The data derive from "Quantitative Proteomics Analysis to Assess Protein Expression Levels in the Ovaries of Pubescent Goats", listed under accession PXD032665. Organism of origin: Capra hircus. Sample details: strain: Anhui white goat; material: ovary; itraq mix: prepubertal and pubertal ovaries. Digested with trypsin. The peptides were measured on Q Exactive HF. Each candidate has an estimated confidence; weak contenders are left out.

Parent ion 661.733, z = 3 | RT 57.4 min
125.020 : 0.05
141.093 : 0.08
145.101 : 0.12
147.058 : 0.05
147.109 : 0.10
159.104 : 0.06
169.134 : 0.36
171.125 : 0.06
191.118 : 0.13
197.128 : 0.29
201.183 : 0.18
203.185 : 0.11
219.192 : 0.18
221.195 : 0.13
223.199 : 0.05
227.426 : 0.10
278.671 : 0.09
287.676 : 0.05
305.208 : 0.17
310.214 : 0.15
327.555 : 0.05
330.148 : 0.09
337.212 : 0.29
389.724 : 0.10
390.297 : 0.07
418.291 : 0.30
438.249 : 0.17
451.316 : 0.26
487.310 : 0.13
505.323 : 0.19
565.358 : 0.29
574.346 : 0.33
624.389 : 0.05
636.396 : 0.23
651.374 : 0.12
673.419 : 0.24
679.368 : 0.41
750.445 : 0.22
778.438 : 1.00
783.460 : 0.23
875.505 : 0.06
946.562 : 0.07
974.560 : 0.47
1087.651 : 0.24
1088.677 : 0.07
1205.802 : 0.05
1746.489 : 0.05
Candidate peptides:
* (+304.21)-LSC(+71.04)VPVLIFANK(+304.21) [leaning]
Fragment assignments:
  451.316 y1 +K(+304.21)
  565.358 y2 +N
  636.396 y3 +A
  783.460 y4 +F
  418.291 b1 +(+304.21)-L
  505.323 b2 +S
  679.368 b3 +C(+71.04)
  778.438 b4 +V
  875.505 b5 +P
  974.560 b6 +V
  1087.651 b7 +L
  487.310 b2-18
  390.297 a1
  651.374 a3
  750.445 a4
  946.562 a6
  169.134 int(VP-28)
  197.128 int(VP)